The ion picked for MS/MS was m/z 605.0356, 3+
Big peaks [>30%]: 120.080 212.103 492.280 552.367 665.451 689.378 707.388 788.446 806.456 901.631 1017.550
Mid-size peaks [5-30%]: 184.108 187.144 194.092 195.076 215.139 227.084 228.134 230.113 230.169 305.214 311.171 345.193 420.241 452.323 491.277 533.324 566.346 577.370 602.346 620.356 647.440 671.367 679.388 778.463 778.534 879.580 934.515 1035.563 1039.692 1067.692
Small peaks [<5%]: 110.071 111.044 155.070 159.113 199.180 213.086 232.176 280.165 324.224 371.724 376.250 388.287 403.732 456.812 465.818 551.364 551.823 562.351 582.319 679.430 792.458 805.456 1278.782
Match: [TMTpro]-DLSSVQTLLTK[TMTpro]
ID confidence: 0.99
PTMs: a TMTpro tag on the N-terminus and a TMTpro tag on K11; Chemical formula: C68[13C]14H143N15[15N]4O25; Precursor mass error: -0.2 ppm; Explained intensity: 66%; Order not fixed by the main ion series: T10-K11
What each peak is: y2 at 552.367, b4 at 707.388, b5 at 806.456, b4-H2O at 689.378, y3 at 665.451, b7-H2O at 1017.550, b5-H2O at 788.446, int. QT-H2O at 212.103, b3 at 620.356, b7 at 1035.563, b6 at 934.515, y4 at 778.534, b1 at 420.241, a5 at 778.463, int. TL-CO at 187.144, b2 at 533.324, y3-H2O at 647.440, y5 at 879.580, int. QT at 230.113, tag ion at 305.214, b3-H2O at 602.346, int. TL at 215.139, int. VQ at 228.134, y3-H2O++ at 324.224

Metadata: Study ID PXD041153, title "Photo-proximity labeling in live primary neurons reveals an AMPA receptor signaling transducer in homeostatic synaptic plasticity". Source organism: Rattus norvegicus. The sample: material: primary neurons. Protease for the digest: trypsin. Which instrument? Orbitrap Exploris 480. Processing: isotope clusters collapsed and converted to charge 1; other peaks left as measured.